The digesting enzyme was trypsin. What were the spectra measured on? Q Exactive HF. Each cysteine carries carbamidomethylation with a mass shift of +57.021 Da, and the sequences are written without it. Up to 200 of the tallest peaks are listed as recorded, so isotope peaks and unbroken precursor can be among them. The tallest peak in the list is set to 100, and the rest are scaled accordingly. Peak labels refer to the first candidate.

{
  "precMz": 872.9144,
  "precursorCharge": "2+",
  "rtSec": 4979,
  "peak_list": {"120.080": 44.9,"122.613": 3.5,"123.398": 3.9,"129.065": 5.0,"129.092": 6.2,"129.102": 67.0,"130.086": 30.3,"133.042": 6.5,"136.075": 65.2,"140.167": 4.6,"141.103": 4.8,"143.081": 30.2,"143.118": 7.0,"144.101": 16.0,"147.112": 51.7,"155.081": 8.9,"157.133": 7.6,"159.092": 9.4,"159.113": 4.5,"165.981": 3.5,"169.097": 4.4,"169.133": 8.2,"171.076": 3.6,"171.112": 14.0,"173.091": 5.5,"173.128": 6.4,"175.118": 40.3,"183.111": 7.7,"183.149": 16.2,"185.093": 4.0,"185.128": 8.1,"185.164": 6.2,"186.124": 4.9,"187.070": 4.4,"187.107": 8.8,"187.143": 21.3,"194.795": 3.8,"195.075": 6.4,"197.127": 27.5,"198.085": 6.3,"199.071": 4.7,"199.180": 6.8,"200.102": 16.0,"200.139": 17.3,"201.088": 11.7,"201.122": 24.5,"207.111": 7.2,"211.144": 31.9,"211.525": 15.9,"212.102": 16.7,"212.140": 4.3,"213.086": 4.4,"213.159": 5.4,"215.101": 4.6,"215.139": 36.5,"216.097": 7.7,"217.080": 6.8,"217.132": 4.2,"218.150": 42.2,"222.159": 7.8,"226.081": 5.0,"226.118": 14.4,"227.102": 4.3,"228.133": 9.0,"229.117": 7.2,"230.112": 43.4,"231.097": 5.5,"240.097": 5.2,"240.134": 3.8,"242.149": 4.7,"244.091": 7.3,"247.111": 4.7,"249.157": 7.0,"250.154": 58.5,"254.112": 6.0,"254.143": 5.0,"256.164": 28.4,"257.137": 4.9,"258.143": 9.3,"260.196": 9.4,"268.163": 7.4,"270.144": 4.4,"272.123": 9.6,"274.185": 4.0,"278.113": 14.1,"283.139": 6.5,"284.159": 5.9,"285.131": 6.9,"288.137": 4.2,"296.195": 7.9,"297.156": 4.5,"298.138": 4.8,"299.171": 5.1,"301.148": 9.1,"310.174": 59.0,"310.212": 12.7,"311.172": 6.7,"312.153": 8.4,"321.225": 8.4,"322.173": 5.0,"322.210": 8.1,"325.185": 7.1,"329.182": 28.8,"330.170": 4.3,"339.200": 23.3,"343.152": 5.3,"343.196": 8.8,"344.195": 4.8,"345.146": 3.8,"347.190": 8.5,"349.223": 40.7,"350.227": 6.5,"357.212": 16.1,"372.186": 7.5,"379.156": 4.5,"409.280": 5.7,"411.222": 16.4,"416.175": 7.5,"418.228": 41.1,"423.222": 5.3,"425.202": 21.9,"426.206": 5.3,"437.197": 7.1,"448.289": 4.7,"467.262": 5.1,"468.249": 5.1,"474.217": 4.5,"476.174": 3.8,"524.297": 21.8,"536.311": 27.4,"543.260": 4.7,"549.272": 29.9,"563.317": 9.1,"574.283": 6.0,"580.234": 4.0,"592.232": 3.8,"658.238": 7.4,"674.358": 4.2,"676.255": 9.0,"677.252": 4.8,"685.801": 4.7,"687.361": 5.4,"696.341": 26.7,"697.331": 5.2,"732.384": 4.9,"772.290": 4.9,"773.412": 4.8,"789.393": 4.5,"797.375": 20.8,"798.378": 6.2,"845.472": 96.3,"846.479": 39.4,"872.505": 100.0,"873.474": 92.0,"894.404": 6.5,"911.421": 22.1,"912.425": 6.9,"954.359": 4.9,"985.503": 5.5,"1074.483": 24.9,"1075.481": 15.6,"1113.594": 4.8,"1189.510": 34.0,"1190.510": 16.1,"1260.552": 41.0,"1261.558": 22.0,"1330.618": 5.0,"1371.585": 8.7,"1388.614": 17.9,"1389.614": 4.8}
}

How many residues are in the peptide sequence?
The peptide has 16 residues.

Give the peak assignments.
  147.11 y1
  218.15 y2
  347.19 y3
  418.23 y4
  549.27 y5
  696.34 y6
  797.38 y7
  911.42 y8
  1074.48 y9
  1189.51 y10
  1260.55 y11
  1388.61 y12
  143.08 b2
  256.16 b3
  357.21 b4
  129.10 y1-H2O
  130.09 y1-NH3
  200.14 y2-H2O
  201.12 y2-NH3
  329.18 y3-H2O
  330.17 y3-NH3
  894.40 y8-NH3
  1371.59 y12-NH3
  685.80 y12-H2O++
  339.20 b4-H2O
  467.26 b5-H2O
  468.25 b5-NH3
  254.11 internal AEA-H2O
  272.12 internal AEA
  283.14 internal TQA-H2O
  301.15 internal TQA
  325.19 internal LTQ-H2O
  343.20 internal LTQ
  416.18 internal TQAD
  120.08 imm(F)
  136.08 imm(Y)
  798.38 y7 iso1
  912.43 y8 iso1
  1075.48 y9 iso1
  1190.51 y10 iso1
  1261.56 y11 iso1
  1389.61 y12 iso1

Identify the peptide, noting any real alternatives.
AALTQADYNTFMAEAK (confidence 0.99)

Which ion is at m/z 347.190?
m/z 347.190 is assigned as y3, that is, the last 3 residues (EAK), charge 1+.